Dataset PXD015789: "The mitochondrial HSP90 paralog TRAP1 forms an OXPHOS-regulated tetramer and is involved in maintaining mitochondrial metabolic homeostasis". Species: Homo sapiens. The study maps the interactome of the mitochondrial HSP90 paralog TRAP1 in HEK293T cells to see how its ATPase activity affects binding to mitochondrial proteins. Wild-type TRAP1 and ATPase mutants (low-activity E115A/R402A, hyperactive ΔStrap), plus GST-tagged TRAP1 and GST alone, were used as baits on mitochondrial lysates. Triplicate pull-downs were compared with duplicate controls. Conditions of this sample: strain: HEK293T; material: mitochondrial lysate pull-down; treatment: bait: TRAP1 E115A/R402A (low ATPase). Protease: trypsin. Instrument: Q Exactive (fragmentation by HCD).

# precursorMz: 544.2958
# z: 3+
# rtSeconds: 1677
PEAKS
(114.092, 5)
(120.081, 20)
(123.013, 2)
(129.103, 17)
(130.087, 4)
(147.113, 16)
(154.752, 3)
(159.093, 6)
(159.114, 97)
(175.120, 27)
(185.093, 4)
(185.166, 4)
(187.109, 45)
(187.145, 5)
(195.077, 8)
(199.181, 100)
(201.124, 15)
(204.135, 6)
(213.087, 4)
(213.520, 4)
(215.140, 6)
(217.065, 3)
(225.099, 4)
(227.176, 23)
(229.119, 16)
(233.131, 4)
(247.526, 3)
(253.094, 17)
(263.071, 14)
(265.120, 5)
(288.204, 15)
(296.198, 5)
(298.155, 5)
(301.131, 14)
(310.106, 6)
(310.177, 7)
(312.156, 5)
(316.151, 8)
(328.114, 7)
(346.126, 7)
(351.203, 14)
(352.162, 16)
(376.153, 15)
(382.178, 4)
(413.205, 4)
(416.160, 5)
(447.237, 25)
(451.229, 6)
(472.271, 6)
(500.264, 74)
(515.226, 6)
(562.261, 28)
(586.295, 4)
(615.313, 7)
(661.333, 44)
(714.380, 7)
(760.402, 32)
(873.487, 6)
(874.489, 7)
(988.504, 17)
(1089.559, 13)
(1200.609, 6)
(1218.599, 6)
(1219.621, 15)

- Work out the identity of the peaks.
  y1+ +K = 147.113 | y2+ +Y = 310.177 | y3+ +H = 447.237 | y4+ +D = 562.261 | y5+ +V = 661.333 | y6+ +V = 760.402 | y7+ +I = 873.487 | y9+ +TD = 1089.559 | y10+ +E = 1218.599 | b2+ +LI = 227.176 | y1-H2O+ = 129.103 | y1-NH3+ = 130.087 | b3-H2O+ = 296.198 | a2+ = 199.181 | internal SVE = 316.151 | internal ETD-H2O = 328.114 | internal ETD = 346.126 | internal VDH = 352.162 | internal DHY = 416.160 | internal VVDH = 451.229 | internal VDHY = 515.226 | y7+ isotope = 874.489

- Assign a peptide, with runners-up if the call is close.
  #1 LISVETDIVVDHYK: high, 99%

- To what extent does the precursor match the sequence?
  The theoretical value, m/z 544.2944, yields a relative error of +2.6 ppm.